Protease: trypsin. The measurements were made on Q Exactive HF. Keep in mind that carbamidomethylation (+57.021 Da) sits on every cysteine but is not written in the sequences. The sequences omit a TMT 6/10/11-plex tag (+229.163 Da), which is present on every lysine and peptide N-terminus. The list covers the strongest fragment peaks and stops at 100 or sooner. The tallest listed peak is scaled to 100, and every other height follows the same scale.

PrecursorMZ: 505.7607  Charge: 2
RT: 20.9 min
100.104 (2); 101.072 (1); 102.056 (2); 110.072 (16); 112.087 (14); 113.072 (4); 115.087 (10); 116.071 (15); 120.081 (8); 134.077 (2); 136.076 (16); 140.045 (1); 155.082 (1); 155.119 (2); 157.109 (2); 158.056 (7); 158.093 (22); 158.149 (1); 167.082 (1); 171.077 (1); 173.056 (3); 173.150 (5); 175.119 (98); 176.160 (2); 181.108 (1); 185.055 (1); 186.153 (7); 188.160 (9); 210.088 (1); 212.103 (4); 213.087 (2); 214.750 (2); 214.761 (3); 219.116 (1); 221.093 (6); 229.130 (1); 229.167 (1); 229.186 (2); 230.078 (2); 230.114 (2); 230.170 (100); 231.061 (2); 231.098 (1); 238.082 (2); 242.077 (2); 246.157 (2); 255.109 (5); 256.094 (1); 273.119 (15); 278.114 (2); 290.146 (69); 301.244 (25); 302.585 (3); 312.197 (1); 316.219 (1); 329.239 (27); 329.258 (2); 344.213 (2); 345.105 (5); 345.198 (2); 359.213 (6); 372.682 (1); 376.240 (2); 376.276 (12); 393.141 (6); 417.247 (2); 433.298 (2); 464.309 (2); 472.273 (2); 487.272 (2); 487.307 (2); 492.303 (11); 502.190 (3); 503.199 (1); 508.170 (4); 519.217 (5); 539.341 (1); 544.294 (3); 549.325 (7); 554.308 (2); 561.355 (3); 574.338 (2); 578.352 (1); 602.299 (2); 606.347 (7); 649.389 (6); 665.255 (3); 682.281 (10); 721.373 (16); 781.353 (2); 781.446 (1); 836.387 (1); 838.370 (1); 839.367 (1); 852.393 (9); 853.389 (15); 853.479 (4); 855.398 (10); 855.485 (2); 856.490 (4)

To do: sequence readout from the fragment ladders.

The precursor appears at m/z 505.7607 with charge 2+; its neutral mass is 1009.507 Da.

y ladder (C-terminus first), start = water + proton (19.018):
y1 175.119: +156.101 = R
y2 290.146: +115.027 = D
y? 519.217: +229.071 = a gap (could be D + N, in either order)
y? 682.281: +163.064 = Y
Last y ion to whole peptide (MH+): 328.23 = V with the terminal +229.16

The b series is read from the N-terminus and starts from a proton (1.007):
b1 329.239: +328.232 = V with the terminal +229.16
b2 492.303: +163.064 = Y
b3 549.325: +57.022 = G
b4 606.347: +57.022 = G
b5 721.373: +115.026 = D
From the final b ion to the full peptide (MH+, water subtracted): 271.13 = a gap (could be D + R, in either order)

So the match is VYGGDDR, and its mass works out to 1009.503 Da.

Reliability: 99%
Peak labels: 175.119 = y1, 290.146 = y2, 519.217 = y5, 682.281 = y6, 329.239 = b1, 492.303 = b2, 549.325 = b3, 606.347 = b4, 721.373 = b5, 157.109 = y1-H2O, 158.093 = y1-NH3, 273.119 = y2-NH3, 502.190 = y5-NH3, 665.255 = y6-NH3, 301.244 = a1, 464.309 = a2, 578.352 = a4, 173.056 = internal-GD, 221.093 = internal-YG, 230.078 = internal-GGD, 231.061 = internal-DD, 278.114 = internal-YGG, 345.105 = internal-GGDD, 393.141 = internal-YGGD, 112.087 = imm. R-NH3, 136.076 = imm. Y, 230.170 = intact tag